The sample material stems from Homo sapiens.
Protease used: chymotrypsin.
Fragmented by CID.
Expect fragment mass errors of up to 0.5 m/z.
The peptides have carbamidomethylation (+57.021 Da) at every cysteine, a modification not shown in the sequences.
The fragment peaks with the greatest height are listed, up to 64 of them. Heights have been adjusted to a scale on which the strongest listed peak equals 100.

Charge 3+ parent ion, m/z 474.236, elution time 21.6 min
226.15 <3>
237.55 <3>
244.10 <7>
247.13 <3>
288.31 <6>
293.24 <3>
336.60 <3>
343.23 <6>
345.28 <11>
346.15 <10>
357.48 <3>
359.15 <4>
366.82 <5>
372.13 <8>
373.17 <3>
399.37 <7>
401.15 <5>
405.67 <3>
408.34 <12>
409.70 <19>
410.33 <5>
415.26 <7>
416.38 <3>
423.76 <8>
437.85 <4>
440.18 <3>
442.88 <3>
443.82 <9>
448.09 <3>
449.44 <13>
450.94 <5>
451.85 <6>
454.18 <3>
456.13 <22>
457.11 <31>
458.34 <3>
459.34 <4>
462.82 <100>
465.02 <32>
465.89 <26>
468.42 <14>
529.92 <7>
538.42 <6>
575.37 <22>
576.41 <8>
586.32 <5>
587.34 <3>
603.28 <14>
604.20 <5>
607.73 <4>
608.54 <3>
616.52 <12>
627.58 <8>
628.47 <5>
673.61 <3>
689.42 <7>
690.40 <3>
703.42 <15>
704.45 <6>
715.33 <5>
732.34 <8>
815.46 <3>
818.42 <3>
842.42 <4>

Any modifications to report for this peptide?
Modifications to report: none.

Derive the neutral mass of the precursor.
Evaluating 3 × (m/z − 1.00728) gives 1419.686 Da.

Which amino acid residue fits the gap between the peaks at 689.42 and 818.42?
Spacing 129.00 -> glutamate (E), residue mass 129.04.

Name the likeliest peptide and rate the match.
* HLPNLNEEQRNG - secure, 99%

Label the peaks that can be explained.
346.15 → y3
603.28 → y5
732.34 → y6
366.82 → y6²⁺
423.76 → y7²⁺
575.37 → b5
689.42 → b6
345.28 → b6²⁺
818.42 → b7
409.70 → b7²⁺
616.52 → b10²⁺
449.44 → b11³⁺
468.42 → parent-H2O³⁺
576.41 → b5 M+1
604.20 → y5 M+1
690.40 → b6 M+1

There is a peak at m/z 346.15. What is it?
Assignment for m/z 346.15: y3, i.e. the last 3 residues (RNG), charge 1+.

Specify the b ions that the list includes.
b5, b6, b7, b10 and b11.